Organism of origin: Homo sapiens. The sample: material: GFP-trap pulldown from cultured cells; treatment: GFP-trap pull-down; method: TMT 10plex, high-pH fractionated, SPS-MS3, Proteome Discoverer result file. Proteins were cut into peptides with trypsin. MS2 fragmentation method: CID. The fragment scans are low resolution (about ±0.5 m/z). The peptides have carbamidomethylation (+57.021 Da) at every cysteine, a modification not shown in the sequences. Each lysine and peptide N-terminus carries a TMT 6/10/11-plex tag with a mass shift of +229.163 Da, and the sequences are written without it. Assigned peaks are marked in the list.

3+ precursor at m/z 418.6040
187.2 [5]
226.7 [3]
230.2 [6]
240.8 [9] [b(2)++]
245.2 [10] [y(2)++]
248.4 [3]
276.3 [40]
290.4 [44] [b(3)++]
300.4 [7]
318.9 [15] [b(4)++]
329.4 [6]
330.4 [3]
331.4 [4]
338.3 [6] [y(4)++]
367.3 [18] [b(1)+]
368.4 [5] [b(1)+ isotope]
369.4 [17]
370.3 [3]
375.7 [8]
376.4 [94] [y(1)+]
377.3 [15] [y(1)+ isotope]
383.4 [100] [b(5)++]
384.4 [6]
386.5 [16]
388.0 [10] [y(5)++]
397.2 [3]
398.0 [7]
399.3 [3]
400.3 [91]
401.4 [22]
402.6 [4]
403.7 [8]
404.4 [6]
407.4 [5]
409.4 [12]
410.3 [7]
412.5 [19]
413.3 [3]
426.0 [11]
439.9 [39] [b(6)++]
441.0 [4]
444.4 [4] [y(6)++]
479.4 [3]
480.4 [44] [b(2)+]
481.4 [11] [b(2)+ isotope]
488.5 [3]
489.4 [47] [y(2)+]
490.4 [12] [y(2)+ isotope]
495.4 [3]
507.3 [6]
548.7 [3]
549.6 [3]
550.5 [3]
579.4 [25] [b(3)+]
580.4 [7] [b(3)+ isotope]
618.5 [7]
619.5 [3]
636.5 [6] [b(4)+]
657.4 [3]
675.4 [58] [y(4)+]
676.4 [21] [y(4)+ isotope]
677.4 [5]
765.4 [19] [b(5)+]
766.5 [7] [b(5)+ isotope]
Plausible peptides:
* HIVGEIK: 99%
Modifications: only the fixed ones | Theoretical neutral mass: 1252.7909 Da | Share of listed intensity explained: 63% | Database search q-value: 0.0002 | Protein: Protein mono-ADP-ribosyltransferase PARP4 (PARP4, Q9UKK3) | Location: 678-684 | Residues the ladder does not order: none